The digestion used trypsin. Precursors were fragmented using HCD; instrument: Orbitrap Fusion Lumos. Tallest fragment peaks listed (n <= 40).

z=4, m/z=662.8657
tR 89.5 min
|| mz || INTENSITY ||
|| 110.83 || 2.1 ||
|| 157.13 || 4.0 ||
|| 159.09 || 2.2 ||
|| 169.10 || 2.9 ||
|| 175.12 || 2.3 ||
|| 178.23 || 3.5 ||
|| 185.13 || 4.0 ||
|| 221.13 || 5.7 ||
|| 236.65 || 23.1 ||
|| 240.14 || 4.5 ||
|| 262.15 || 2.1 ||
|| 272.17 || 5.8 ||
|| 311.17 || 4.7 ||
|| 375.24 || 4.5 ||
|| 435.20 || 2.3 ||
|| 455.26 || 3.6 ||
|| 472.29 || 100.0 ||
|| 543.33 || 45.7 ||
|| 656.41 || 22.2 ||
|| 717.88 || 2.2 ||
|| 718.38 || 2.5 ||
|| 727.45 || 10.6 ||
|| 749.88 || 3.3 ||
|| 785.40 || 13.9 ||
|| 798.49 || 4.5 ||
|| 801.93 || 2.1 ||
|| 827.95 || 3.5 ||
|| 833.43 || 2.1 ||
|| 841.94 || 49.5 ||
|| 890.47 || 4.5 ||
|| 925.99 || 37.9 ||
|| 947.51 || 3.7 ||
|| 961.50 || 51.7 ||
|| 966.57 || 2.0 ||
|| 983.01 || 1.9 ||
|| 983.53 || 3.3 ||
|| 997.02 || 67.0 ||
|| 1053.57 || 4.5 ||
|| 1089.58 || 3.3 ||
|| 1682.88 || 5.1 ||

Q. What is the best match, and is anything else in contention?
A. TFWLDVSHNRLEALPAAALAPLSR, 99%

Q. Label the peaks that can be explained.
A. int(AL-CO) (157.13), Imm-W (159.09), int(PA) (169.10), y1+ (175.12), int(AL) (185.13), a2+ (221.13), y4++ (236.65), int(PAA) (240.14), y2+ (262.15), y5++ (272.17), int(PAAA) (311.17), y3+ (375.24), b3+ (435.20), y4-NH3+ (455.26), y4+ (472.29), y5+ (543.33), y6+ (656.41), y7+ (727.45), b12++ (749.88), b13++ (785.40), y8+ (798.49), b14-NH3++ (833.43), b14++ (841.94), b15++ (890.47), b16++ (925.99), b17++ (961.50), b18++ (997.02), b19++ (1053.57), b14+ (1682.88)

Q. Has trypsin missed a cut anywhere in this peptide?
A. 1 missed: after R10.

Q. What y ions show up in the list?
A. y1, y2, y3, y4, y5, y6, y7 and y8.